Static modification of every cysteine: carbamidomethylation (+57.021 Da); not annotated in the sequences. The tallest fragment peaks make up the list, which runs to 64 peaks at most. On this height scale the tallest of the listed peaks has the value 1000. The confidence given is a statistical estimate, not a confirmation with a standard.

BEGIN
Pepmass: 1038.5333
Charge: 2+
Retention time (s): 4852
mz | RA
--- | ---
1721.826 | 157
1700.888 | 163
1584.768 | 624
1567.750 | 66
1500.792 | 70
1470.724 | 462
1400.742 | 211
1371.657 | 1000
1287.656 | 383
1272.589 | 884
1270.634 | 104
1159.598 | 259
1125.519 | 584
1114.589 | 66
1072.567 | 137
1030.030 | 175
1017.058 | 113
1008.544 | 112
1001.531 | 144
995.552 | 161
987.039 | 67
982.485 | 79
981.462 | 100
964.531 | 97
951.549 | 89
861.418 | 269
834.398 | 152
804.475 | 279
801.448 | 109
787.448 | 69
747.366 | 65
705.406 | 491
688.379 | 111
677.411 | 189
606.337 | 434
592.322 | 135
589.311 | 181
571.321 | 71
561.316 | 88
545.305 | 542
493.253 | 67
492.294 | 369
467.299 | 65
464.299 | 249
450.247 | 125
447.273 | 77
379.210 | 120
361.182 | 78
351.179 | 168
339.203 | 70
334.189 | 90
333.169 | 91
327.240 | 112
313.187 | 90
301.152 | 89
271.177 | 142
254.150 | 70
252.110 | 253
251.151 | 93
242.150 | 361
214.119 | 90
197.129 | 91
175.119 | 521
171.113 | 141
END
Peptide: IGAIHNVVFSGFSSDALADR, probability 99%
Mods: none
Chemical formula: C92H142N26O29
Bond coverage: 14 of 19
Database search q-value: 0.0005
Peak labels: 1371.657 (y13), 1272.589 (y12), 1584.768 (y15), 1125.519 (y11), 545.305 (y5), 175.119 (y1), 705.406 (b7), 1470.724 (y14), 606.337 (b6), 492.294 (b5), 242.150 (b3), 804.475 (b8), 861.418 (y16^2), 252.110 (internal HN), 464.299 (a5), 677.411 (a7), 589.311 (b6-NH3), 351.179 (internal HNV), 1721.826 (y16), 834.398 (y8), 171.113 (b2), 450.247 (internal HNVV), 379.210 (internal GAIH), 688.379 (b7-NH3), 981.462 (y9), 251.151 (internal IH), 313.187 (internal NVV), 214.119 (internal NV), 951.549 (b9), 361.182 (y3), 787.448 (b8-NH3), 1567.750 (y15-NH3), 747.366 (y7)

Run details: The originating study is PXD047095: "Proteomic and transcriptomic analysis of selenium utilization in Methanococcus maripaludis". The sample was taken from Methanococcus maripaludis. Experimental condition: strain: JJ (DSM 2067); genome: CP026606; material: cells; medium: McSe medium. The peptides come from proteins digested with trypsin. Which instrument and fragmentation? Q Exactive and HCD.